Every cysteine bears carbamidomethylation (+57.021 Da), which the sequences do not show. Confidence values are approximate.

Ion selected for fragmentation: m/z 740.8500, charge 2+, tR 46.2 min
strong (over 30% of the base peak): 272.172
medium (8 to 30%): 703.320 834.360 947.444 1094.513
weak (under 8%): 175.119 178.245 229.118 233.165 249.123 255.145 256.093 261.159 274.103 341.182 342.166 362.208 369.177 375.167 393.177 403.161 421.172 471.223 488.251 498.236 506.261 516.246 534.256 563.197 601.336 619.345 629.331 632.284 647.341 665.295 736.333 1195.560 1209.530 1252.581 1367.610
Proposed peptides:
- LN[+0.9840]GTFIMAMNDPR 99%
Error: +0.3 ppm
Matched intensity: 85%
Backbone bonds with an ion: 9 of 12
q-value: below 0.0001
Assigned peaks: y1 = 175.119, b2 = 229.118, FI-CO internal = 233.165, TF internal = 249.123, y2-NH3 = 255.145, N[+0.9840]GT-H2O internal = 256.093, FI internal = 261.159, y2 = 272.172, N[+0.9840]GT internal = 274.103, TFI internal = 362.208, b4-H2O = 369.177, N[+0.9840]GTF internal = 421.172, a5 = 506.261, b5-H2O = 516.246, b5 = 534.256, a6 = 619.345, b6-H2O = 629.331, y5 = 632.284, b6 = 647.341, y6 = 703.320, y7 = 834.360, y8 = 947.444, y10 = 1195.560, b11 = 1209.530, y11 = 1252.581, y12 = 1367.610

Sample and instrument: Sample: Prevotella intermedia ATCC 25611 = DSM 20706. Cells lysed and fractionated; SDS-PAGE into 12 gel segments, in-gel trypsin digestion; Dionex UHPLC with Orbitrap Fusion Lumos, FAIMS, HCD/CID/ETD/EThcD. Experimental condition: strain: ATCC 25611. Digestion enzyme: trypsin. Acquired on Orbitrap Fusion Lumos.